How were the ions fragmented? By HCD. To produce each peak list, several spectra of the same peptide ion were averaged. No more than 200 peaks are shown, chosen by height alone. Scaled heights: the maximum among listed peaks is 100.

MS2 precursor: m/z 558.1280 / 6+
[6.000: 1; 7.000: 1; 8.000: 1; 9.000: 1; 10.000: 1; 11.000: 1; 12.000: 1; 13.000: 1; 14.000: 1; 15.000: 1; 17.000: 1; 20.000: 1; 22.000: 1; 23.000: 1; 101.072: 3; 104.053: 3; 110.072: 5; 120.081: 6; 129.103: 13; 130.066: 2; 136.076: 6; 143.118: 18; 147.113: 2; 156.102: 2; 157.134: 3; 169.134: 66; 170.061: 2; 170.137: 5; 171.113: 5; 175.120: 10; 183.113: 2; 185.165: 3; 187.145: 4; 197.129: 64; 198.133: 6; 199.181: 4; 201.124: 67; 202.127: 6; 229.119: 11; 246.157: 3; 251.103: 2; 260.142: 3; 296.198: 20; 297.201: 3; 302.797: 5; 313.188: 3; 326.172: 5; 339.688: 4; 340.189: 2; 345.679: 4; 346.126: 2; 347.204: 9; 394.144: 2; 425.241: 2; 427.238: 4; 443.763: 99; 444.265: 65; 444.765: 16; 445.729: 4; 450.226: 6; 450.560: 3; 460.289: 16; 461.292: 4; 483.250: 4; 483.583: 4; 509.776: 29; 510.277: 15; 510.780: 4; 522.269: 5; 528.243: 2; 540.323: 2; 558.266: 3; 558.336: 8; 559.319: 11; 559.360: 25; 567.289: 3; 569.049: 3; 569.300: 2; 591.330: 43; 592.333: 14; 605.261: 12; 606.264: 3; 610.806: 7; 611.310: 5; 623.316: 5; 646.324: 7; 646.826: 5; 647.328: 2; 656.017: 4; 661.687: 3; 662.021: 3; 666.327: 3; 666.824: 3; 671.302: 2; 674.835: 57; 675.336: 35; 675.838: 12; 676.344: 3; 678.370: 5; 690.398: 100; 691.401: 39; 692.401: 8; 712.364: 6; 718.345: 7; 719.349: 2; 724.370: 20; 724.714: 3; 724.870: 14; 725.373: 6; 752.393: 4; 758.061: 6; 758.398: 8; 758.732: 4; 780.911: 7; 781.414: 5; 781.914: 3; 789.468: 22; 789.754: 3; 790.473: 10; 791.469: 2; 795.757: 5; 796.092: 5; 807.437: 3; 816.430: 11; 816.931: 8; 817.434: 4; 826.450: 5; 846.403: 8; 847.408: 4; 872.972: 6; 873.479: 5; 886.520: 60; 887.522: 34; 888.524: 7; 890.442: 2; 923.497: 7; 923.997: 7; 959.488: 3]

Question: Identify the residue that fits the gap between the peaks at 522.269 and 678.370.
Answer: Gap of 156.101 observed, consistent with residue mass 156.101 for arginine (R).

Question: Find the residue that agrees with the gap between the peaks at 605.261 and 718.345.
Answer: The two peaks differ by 113.084; this matches leucine or isoleucine (L/I), residue mass 113.084.

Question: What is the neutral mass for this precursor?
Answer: 3342.724 Da, calculated as (m/z − 1.00728) × 6.

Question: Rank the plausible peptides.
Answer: MKETDIAGILTSTHTIALVGASDKPDRPSYR
Match confidence: 0.99
Other contenders: -

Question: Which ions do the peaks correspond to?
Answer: 104.053 = immonium M | 110.072 = immonium H | 136.076 = immonium Y | 175.120 = y1 | 260.142 = b2 | 339.688 = y5++ | 340.189 = y5++ isotope | 346.126 = int. ETD | 445.729 = y7++ | 450.226 = y12+++ | 450.560 = y12+++ isotope | 483.250 = y13+++ | 483.583 = y13+++ isotope | 509.776 = y8++ | 510.277 = y8++ isotope | 510.780 = y8++ 2nd isotope | 522.269 = y4 | 567.289 = y9++ | 605.261 = b5 | 606.264 = b5 isotope | 610.806 = y10++ | 611.310 = y10++ isotope | 646.324 = y11++ | 646.826 = y11++ isotope | 647.328 = y11++ 2nd isotope | 661.687 = y18+++ | 662.021 = y18+++ isotope | 666.327 = y12-NH3++ | 666.824 = y12-NH3++ isotope | 674.835 = y12++ | 675.336 = y12++ isotope | 675.838 = y12++ 2nd isotope | 676.344 = y12++ 3rd isotope | 678.370 = y5 | 718.345 = b6 | 719.349 = b6 isotope | 724.370 = y13++ | 724.870 = y13++ isotope | 725.373 = y13++ 2nd isotope | 758.061 = y21+++ | 758.398 = y21+++ isotope | 758.732 = y21+++ 2nd isotope | 780.911 = y14++ | 781.414 = y14++ isotope | 781.914 = y14++ 2nd isotope | 795.757 = y22+++ | 796.092 = y22+++ isotope | 816.430 = y15++ | 816.931 = y15++ isotope | 817.434 = y15++ 2nd isotope | 846.403 = b8 | 847.408 = b8 isotope | 872.972 = y16++ | 873.479 = y16++ isotope | 890.442 = y7 | 923.497 = y17++ | 923.997 = y17++ isotope | 959.488 = b9

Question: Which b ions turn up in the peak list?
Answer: b2, b5, b6, b8 and b9.

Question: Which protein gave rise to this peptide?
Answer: Uncharacterized protein YccU (yccU, P75874), residues 1 to 31.